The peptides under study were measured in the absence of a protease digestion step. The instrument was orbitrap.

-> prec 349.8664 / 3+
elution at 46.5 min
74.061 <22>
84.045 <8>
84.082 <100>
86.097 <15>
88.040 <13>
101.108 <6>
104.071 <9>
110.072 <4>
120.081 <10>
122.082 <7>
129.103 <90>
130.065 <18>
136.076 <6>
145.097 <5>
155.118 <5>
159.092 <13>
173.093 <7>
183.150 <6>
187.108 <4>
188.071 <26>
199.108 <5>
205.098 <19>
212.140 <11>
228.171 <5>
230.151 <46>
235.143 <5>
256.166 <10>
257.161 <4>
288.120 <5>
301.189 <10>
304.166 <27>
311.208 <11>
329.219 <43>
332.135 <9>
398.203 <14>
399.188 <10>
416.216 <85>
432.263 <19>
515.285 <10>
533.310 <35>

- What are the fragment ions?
  205.10: y1 +W
304.17: y2 +V
432.26: y3 +K
533.31: y4 +T
230.15: b2 +KT
301.19: b3 +A
416.22: b4 +D
515.29: b5 +V
212.14: b2-H2O
398.20: b4-H2O
399.19: b4-NH3
101.11: a1
145.10: int. TA-CO
173.09: int. TA
228.17: int. KV
288.12: int. TAD
311.21: int. VTK-H2O
329.22: int. VTK
74.06: immonium T
84.08: immonium K-NH3
88.04: immonium D
159.09: immonium W

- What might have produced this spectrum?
  KTADVTKVW (99%)

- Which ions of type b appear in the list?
  b2, b3, b4 and b5.

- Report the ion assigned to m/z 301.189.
  mz=301.189; ion=b3; description=the first 3 residues (KTA), charge 1+